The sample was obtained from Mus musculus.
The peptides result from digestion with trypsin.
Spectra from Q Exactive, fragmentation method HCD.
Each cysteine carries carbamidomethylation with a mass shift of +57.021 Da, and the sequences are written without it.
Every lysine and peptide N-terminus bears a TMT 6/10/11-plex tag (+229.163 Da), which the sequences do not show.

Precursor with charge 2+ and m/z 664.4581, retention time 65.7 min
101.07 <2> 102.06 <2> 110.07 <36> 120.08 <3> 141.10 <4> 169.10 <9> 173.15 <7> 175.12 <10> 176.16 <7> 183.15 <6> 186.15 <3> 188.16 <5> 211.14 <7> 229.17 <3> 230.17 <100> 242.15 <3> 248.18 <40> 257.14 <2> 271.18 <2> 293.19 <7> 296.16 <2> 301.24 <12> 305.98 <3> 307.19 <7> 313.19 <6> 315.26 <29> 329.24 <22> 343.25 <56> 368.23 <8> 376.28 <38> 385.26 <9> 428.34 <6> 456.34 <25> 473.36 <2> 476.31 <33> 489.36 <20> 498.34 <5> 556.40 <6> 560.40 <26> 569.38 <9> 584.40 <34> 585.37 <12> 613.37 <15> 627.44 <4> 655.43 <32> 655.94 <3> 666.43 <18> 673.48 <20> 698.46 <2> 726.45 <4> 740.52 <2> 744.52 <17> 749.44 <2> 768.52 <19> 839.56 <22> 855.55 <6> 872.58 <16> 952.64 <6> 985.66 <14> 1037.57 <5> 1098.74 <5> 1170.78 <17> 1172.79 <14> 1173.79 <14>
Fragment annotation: y1 at 376.28, y2 at 489.36, y3 at 560.40, y4 at 673.48, y5 at 744.52, y6 at 872.58, y7 at 985.66, b1 at 343.25, b2 at 456.34, b3 at 584.40, b4 at 655.43, b5 at 768.52, b6 at 839.56, b7 at 952.64, y6-NH3 at 855.55, a1 at 315.26, a2 at 428.34, a3 at 556.40, a4 at 627.44, a5 at 740.52, prec-NH3++ at 655.94, internal IQ at 242.15, internal IQA at 313.19, Imm-Q at 101.07, tag ion at 230.17
Possible identities:
#1 LIQALALK [0.99]
Modifications: only the fixed ones; Precursor mass error: +0.9 ppm; Share of listed intensity explained: 58%; Bonds covered: 7 of 7; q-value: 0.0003; Protein's organism: Mus musculus